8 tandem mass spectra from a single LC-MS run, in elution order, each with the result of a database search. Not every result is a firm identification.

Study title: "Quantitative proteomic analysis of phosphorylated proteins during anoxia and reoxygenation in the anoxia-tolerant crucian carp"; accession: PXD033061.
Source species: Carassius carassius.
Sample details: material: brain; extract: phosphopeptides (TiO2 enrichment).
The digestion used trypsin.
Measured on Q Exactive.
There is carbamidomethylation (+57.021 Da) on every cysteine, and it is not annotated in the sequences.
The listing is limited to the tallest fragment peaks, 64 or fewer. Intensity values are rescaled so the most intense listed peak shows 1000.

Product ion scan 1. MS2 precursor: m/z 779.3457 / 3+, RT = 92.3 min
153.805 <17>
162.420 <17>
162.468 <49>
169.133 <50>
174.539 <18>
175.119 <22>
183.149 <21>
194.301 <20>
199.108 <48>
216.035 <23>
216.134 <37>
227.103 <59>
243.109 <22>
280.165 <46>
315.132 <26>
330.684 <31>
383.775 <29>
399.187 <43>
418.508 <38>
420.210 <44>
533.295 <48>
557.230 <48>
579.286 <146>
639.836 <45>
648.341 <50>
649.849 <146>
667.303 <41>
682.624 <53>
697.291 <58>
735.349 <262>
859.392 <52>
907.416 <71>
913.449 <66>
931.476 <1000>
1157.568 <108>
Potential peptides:
- DAQNQAS[Phospho]PLSSPEPVSDISKAD | 80%
- DAQNQASPLSS[Phospho]PEPVSDISKAD | 5%
- another sequence or form | 15%
The peaks do not settle the modification site.
Neutral mass: 2335.015 Da
Fragment ions, taking the likeliest candidate:
153.805 <17> = unknown
162.420 <17> = unknown
162.468 <49> = unknown
169.133 <50> = unknown
174.539 <18> = unknown
175.119 <22> = unknown
183.149 <21> = unknown
194.301 <20> = unknown
199.108 <48> = internal PE-CO
216.035 <23> = unknown
216.134 <37> = internal SK
227.103 <59> = internal PE
243.109 <22> = internal QN
280.165 <46> = unknown
315.132 <26> = b3
330.684 <31> = unknown
383.775 <29> = unknown
399.187 <43> = internal PVSD
418.508 <38> = unknown
420.210 <44> = y4
533.295 <48> = y5
557.230 <48> = b5
579.286 <146> = y11 2+
639.836 <45> = unknown
648.341 <50> = unknown
649.849 <146> = unknown
667.303 <41> = unknown
682.624 <53> = unknown
697.291 <58> = b7-H3PO4
735.349 <262> = y7
859.392 <52> = unknown
907.416 <71> = b9-H3PO4
913.449 <66> = y9-H2O
931.476 <1000> = y9
1157.568 <108> = y11

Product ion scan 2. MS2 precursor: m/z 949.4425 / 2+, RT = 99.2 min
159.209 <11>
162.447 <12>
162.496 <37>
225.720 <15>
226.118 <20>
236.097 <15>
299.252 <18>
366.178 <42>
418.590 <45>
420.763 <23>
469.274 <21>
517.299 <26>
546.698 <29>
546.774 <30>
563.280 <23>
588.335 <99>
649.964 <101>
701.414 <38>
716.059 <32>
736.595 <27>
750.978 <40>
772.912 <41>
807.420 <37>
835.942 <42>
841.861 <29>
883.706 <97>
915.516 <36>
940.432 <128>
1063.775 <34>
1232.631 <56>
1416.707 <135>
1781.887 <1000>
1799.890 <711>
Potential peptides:
- EGS[Phospho]KGESEVDVIAEQLK | 98%
Molecular formula: C76H129N20O34P
Neutral mass: 1896.870 Da
Fragment ions:
159.209 <11> = unknown
162.447 <12> = unknown
162.496 <37> = unknown
225.720 <15> = unknown
226.118 <20> = unknown
236.097 <15> = unknown
299.252 <18> = unknown
366.178 <42> = unknown
418.590 <45> = unknown
420.763 <23> = unknown
469.274 <21> = unknown
517.299 <26> = y4
546.698 <29> = unknown
546.774 <30> = unknown
563.280 <23> = unknown
588.335 <99> = y5
649.964 <101> = unknown
701.414 <38> = y6
716.059 <32> = unknown
736.595 <27> = unknown
750.978 <40> = unknown
772.912 <41> = y14 2+
807.420 <37> = y15-H3PO4 2+
835.942 <42> = unknown
841.861 <29> = unknown
883.706 <97> = unknown
915.516 <36> = y8
940.432 <128> = precursor-H2O 2+
1063.775 <34> = unknown
1232.631 <56> = unknown
1416.707 <135> = unknown
1781.887 <1000> = unknown
1799.890 <711> = unknown

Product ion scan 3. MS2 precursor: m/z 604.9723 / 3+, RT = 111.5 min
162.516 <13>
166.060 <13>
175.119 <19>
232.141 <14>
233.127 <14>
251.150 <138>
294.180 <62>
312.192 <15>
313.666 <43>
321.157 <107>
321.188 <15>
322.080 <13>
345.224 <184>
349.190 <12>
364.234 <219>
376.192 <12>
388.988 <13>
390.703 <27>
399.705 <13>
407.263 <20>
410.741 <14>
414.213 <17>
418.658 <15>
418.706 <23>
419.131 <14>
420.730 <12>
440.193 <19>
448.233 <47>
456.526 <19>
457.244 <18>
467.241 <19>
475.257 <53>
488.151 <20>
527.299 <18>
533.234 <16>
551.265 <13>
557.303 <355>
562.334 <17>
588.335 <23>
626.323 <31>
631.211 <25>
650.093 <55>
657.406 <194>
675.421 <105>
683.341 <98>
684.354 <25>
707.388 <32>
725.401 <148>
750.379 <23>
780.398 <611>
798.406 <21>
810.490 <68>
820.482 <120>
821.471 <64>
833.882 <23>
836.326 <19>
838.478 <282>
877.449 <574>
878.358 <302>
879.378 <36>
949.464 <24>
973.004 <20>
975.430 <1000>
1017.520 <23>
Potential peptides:
- IHLPLTYPPGS[Phospho]PDLGR | 99%
Molecular formula: C80H126N21O25P
Neutral mass: 1811.895 Da
Fragment ions:
162.516 <13> = unknown
166.060 <13> = unknown
175.119 <19> = y1
232.141 <14> = y2
233.127 <14> = unknown
251.150 <138> = b2
294.180 <62> = internal PLT-H2O
312.192 <15> = internal PLT
313.666 <43> = y6-H3PO4 2+
321.157 <107> = unknown
321.188 <15> = unknown
322.080 <13> = internal PGS[Phospho]
345.224 <184> = y3
349.190 <12> = unknown
364.234 <219> = b3
376.192 <12> = unknown
388.988 <13> = unknown
390.703 <27> = y8-H3PO4 2+
399.705 <13> = unknown
407.263 <20> = unknown
410.741 <14> = b7-H2O 2+
414.213 <17> = unknown
418.658 <15> = unknown
418.706 <23> = unknown
419.131 <14> = internal PPGS[Phospho]
420.730 <12> = unknown
440.193 <19> = unknown
448.233 <47> = unknown
456.526 <19> = unknown
457.244 <18> = unknown
467.241 <19> = unknown
475.257 <53> = internal PLTY
488.151 <20> = unknown
527.299 <18> = unknown
533.234 <16> = unknown
551.265 <13> = unknown
557.303 <355> = y5
562.334 <17> = unknown
588.335 <23> = unknown
626.323 <31> = y6-H3PO4
631.211 <25> = internal PPGS[Phospho]PD
650.093 <55> = unknown
657.406 <194> = b6-H2O
675.421 <105> = b6
683.341 <98> = y7-H3PO4
684.354 <25> = unknown
707.388 <32> = unknown
725.401 <148> = unknown
750.379 <23> = unknown
780.398 <611> = y8-H3PO4
798.406 <21> = unknown
810.490 <68> = a7
820.482 <120> = unknown
821.471 <64> = unknown
833.882 <23> = unknown
836.326 <19> = unknown
838.478 <282> = b7
877.449 <574> = y9-H3PO4
878.358 <302> = unknown
879.378 <36> = unknown
949.464 <24> = unknown
973.004 <20> = unknown
975.430 <1000> = y9
1017.520 <23> = unknown

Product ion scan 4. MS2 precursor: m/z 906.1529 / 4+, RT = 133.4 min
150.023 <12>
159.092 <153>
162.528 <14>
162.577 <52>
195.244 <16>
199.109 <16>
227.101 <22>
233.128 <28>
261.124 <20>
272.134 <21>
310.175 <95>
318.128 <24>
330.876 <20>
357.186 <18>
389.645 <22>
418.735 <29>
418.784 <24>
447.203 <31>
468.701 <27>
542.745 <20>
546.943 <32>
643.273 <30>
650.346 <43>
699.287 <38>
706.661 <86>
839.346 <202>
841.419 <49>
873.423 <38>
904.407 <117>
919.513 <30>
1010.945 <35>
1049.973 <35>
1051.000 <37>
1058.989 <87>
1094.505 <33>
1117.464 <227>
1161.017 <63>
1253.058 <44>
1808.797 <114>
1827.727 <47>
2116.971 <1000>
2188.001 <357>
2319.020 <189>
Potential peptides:
- RDS[Phospho]FIGTPYWMAPEVVMCETSKDRPYDYK | 90%
Molecular formula: C158H234N39O51PS3
Neutral mass: 3620.582 Da
Fragment ions:
150.023 <12> = unknown
159.092 <153> = imm(W)
162.528 <14> = unknown
162.577 <52> = unknown
195.244 <16> = unknown
199.109 <16> = internal TP
227.101 <22> = internal PE
233.128 <28> = internal PY-CO
261.124 <20> = internal PY
272.134 <21> = b2
310.175 <95> = y2
318.128 <24> = internal WM
330.876 <20> = unknown
357.186 <18> = unknown
389.645 <22> = unknown
418.735 <29> = unknown
418.784 <24> = unknown
447.203 <31> = internal PYW
468.701 <27> = b8-H2O 2+
542.745 <20> = unknown
546.943 <32> = unknown
643.273 <30> = b10-H2O 2+
650.346 <43> = unknown
699.287 <38> = b5
706.661 <86> = unknown
839.346 <202> = b7-H2O
841.419 <49> = y6
873.423 <38> = unknown
904.407 <117> = unknown
919.513 <30> = unknown
1010.945 <35> = unknown
1049.973 <35> = y17-H2O 2+
1051.000 <37> = unknown
1058.989 <87> = y17 2+
1094.505 <33> = y18 2+
1117.464 <227> = b9
1161.017 <63> = unknown
1253.058 <44> = y20 2+
1808.797 <114> = unknown
1827.727 <47> = unknown
2116.971 <1000> = y17
2188.001 <357> = y18
2319.020 <189> = y19

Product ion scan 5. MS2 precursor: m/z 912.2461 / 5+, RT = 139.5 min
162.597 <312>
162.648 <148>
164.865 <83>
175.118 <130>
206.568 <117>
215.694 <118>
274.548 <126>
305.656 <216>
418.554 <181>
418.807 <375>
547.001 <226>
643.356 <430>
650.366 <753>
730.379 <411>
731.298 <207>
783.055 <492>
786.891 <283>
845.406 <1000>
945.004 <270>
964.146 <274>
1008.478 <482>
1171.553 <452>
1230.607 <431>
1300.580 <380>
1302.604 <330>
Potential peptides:
- KHEAFESDLAAHQDRVEQIAAIAQELNELEYYDSPSVNAR | 60%
- another sequence or form | 40%
Neutral mass: 4556.194 Da
Fragment ions:
162.597 <312> = unknown
162.648 <148> = unknown
164.865 <83> = unknown
175.118 <130> = y1
206.568 <117> = unknown
215.694 <118> = unknown
274.548 <126> = unknown
305.656 <216> = unknown
418.554 <181> = unknown
418.807 <375> = unknown
547.001 <226> = unknown
643.356 <430> = y6
650.366 <753> = unknown
730.379 <411> = y7
731.298 <207> = unknown
783.055 <492> = b21 3+
786.891 <283> = unknown
845.406 <1000> = y8
945.004 <270> = unknown
964.146 <274> = unknown
1008.478 <482> = y9
1171.553 <452> = y10
1230.607 <431> = b22 2+
1300.580 <380> = y11
1302.604 <330> = unknown

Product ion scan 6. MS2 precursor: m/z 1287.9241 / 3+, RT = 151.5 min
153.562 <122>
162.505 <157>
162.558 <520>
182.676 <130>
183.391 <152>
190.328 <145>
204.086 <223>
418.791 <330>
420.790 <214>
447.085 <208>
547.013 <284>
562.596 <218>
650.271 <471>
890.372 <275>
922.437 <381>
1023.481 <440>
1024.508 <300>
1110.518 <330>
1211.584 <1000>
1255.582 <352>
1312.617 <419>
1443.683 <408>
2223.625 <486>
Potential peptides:
- ISKFS[Phospho]PIEEARDVESDLASYTMTTSTGGSCTVVSR | 35%
- IS[Phospho]KFSPIEEARDVESDLASYTMTTSTGGSCTVVSR | 10%
- ISKFSPIEEARDVES[Phospho]DLASYTMTTSTGGSCTVVSR | 5%
- ISKFSPIEEARDVESDLAS[Phospho]YTMTTSTGGSCTVVSR | 5%
- another sequence or form | 45%
The peaks do not settle the modification site.
Neutral mass: 3860.750 Da
Fragment ions, taking the likeliest candidate:
153.562 <122> = unknown
162.505 <157> = unknown
162.558 <520> = unknown
182.676 <130> = unknown
183.391 <152> = unknown
190.328 <145> = unknown
204.086 <223> = unknown
418.791 <330> = unknown
420.790 <214> = unknown
447.085 <208> = unknown
547.013 <284> = unknown
562.596 <218> = unknown
650.271 <471> = unknown
890.372 <275> = unknown
922.437 <381> = y9
1023.481 <440> = y10
1024.508 <300> = unknown
1110.518 <330> = y11
1211.584 <1000> = y12
1255.582 <352> = unknown
1312.617 <419> = y13
1443.683 <408> = y14
2223.625 <486> = unknown

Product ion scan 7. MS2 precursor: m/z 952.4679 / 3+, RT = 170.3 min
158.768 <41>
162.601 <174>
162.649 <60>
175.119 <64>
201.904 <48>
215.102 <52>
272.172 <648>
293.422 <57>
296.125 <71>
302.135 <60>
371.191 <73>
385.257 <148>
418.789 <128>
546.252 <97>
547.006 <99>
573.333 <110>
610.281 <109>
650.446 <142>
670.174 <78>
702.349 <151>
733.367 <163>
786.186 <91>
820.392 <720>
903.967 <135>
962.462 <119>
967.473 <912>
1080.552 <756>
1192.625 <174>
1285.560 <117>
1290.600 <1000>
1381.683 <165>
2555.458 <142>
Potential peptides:
- LPS[Phospho]LGDSVLEQALASDVLFSCSTLPR | 45%
- LPSLGDS[Phospho]VLEQALASDVLFSCSTLPR | 45%
The peaks do not settle the modification site.
Neutral mass: 2854.382 Da
Fragment ions, taking the likeliest candidate:
158.768 <41> = unknown
162.601 <174> = unknown
162.649 <60> = unknown
175.119 <64> = y1
201.904 <48> = unknown
215.102 <52> = internal DV
272.172 <648> = y2
293.422 <57> = unknown
296.125 <71> = unknown
302.135 <60> = internal DSV
371.191 <73> = internal LEQ
385.257 <148> = y3
418.789 <128> = unknown
546.252 <97> = unknown
547.006 <99> = unknown
573.333 <110> = y5
610.281 <109> = unknown
650.446 <142> = unknown
670.174 <78> = unknown
702.349 <151> = unknown
733.367 <163> = y6
786.186 <91> = unknown
820.392 <720> = y7
903.967 <135> = unknown
962.462 <119> = b9
967.473 <912> = y8
1080.552 <756> = y9
1192.625 <174> = b12-H3PO4
1285.560 <117> = unknown
1290.600 <1000> = b12
1381.683 <165> = y12
2555.458 <142> = unknown

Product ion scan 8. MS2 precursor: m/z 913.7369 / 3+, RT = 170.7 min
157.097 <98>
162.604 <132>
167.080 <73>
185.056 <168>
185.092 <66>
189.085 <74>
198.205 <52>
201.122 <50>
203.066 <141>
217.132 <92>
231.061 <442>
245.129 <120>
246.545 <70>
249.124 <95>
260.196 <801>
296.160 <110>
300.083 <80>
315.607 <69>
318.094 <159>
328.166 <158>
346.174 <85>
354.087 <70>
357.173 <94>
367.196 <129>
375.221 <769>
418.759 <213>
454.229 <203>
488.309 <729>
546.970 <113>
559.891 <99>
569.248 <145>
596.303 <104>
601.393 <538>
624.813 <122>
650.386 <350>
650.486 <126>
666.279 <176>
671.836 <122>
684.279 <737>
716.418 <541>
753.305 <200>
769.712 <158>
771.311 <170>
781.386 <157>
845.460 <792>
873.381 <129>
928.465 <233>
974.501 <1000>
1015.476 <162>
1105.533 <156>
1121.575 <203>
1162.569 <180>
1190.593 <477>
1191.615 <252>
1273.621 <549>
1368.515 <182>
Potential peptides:
- DDSPPTASPFTFSTS[Phospho]FEEDILDLK | 75%
- DDSPPTASPFTFS[Phospho]TSFEEDILDLK | 15%
- DDSPPTASPFTFST[Phospho]SFEEDILDLK | 5%
The peaks do not settle the modification site.
Neutral mass: 2738.189 Da
Fragment ions, taking the likeliest candidate:
157.097 <98> = internal SP-CO
162.604 <132> = unknown
167.080 <73> = internal SP-H2O
185.056 <168> = unknown
185.092 <66> = internal SP
189.085 <74> = internal ST
198.205 <52> = unknown
201.122 <50> = unknown
203.066 <141> = a2
217.132 <92> = internal PF-CO
231.061 <442> = b2
245.129 <120> = internal PF
246.545 <70> = unknown
249.124 <95> = internal FT
260.196 <801> = y2
296.160 <110> = internal PPT
300.083 <80> = b3-H2O
315.607 <69> = unknown
318.094 <159> = b3
328.166 <158> = internal PFT-H2O
346.174 <85> = internal PFT
354.087 <70> = unknown
357.173 <94> = unknown
367.196 <129> = internal PPTA
375.221 <769> = y3
418.759 <213> = unknown
454.229 <203> = internal PPTAS
488.309 <729> = y4
546.970 <113> = unknown
559.891 <99> = unknown
569.248 <145> = unknown
596.303 <104> = unknown
601.393 <538> = y5
624.813 <122> = unknown
650.386 <350> = unknown
650.486 <126> = unknown
666.279 <176> = b7-H2O
671.836 <122> = unknown
684.279 <737> = b7
716.418 <541> = y6
753.305 <200> = b8-H2O
769.712 <158> = unknown
771.311 <170> = b8
781.386 <157> = unknown
845.460 <792> = y7
873.381 <129> = unknown
928.465 <233> = unknown
974.501 <1000> = y8
1015.476 <162> = unknown
1105.533 <156> = unknown
1121.575 <203> = y9
1162.569 <180> = y21-H3PO4 2+
1190.593 <477> = y10-H3PO4
1191.615 <252> = unknown
1273.621 <549> = unknown
1368.515 <182> = unknown